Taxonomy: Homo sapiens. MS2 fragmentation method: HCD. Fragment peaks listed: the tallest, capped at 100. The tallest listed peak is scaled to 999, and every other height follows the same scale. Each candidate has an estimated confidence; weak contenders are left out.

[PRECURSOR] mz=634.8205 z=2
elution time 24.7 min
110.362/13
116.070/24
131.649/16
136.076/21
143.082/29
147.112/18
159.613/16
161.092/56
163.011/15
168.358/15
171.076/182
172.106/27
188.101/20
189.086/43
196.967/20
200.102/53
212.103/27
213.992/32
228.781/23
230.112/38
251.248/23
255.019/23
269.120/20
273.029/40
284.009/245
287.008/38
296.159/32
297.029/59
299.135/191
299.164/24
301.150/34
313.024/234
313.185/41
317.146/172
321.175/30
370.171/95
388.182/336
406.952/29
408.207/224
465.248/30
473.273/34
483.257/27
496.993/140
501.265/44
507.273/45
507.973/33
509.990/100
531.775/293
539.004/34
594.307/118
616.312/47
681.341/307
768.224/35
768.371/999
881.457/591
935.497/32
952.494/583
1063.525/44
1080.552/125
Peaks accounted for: 147.112 [y(1)]; 161.092 [a(2)]; 171.076 [b(2)-H2O]; 172.106 [internal QA-CO]; 189.086 [b(2)]; 200.102 [internal QA]; 212.103 [internal TQ-H2O]; 230.112 [internal TQ]; 299.135 [b(3)-H2O]; 301.150 [internal TQA]; 313.185 [internal QAL]; 317.146 [b(3)]; 321.175 [y(3)]; 370.171 [b(4)-H2O]; 388.182 [b(4)]; 408.207 [y(4)]; 473.273 [a(5)]; 483.257 [b(5)-H2O]; 501.265 [b(5)]; 507.273 [y(5)]; 531.775 [y(11)-H2O++]; 594.307 [y(6)]; 681.341 [y(7)]; 768.371 [y(8)]; 881.457 [y(9)]; 952.494 [y(10)]; 1063.525 [y(11)-NH3]; 1080.552 [y(11)]
Leading candidate: STQALSSSVSSSK - 99%
Formula: C50H89N15O23 | Theoretical neutral mass: 1267.6256 Da | Precursor mass error: +0.7 ppm | Intensity explained: 77% | Backbone bonds with an ion: 10 of 12 | Source protein: DNA damage-binding protein 1 (DDB1, Q16531) | Protein positions: 757-769 | Neutral mass: 1267.626 Da | Order taken from the database: S1-T2